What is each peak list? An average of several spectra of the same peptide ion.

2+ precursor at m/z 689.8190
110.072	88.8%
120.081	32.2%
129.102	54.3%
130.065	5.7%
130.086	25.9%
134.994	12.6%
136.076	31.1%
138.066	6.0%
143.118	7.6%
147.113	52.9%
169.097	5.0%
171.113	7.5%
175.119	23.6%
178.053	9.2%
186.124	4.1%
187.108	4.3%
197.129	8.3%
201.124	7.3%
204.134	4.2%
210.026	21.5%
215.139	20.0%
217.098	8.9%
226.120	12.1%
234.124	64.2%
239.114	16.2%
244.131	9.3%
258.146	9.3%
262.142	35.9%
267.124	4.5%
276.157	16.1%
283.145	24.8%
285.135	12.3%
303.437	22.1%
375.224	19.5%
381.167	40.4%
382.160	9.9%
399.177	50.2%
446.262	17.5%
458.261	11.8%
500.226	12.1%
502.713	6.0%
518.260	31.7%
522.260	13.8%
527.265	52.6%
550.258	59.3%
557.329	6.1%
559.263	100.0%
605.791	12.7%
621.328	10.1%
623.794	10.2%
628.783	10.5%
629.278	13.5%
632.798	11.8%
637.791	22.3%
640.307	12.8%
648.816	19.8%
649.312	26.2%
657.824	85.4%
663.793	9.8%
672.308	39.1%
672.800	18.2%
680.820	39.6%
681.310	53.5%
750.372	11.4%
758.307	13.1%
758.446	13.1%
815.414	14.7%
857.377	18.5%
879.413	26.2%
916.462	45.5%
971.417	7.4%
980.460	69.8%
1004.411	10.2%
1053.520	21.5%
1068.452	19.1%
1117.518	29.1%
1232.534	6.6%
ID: NFHTEEVM(ox)LDK
Reliability: 99%
Close rivals: none
Mods: oxidation on M8
Theoretical neutral mass: 1377.6235 Da
Intensity explained: 56%
Identified fragments: imm H (110.072); imm F (120.081); y1-H2O (129.102); y1-NH3 (130.086); y1 (147.113); a2 (234.124); internal HT (239.114); y2-H2O (244.131); y2 (262.142); internal FH (285.135); y3 (375.224); b3-H2O (381.167); b3 (399.177); y4-CH4SO (458.261); b4 (500.226); b8++ (502.713); y4 (522.260); y5-CH4SO (557.329); y5 (621.328); y10-H2O++ (623.794); y10++ (632.798); p-CH4SO++ (657.824); p-H2O++ (680.820); p-NH3++ (681.310); y6 (750.372); b6 (758.307); y7-CH4SO (815.414); b7 (857.377); y7 (879.413); y8-CH4SO (916.462); y8 (980.460); b8 (1004.411); y9-CH4SO (1053.520); b10 (1232.534)

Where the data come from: The sample analysed here came from Escherichia coli. Precursors were fragmented using HCD.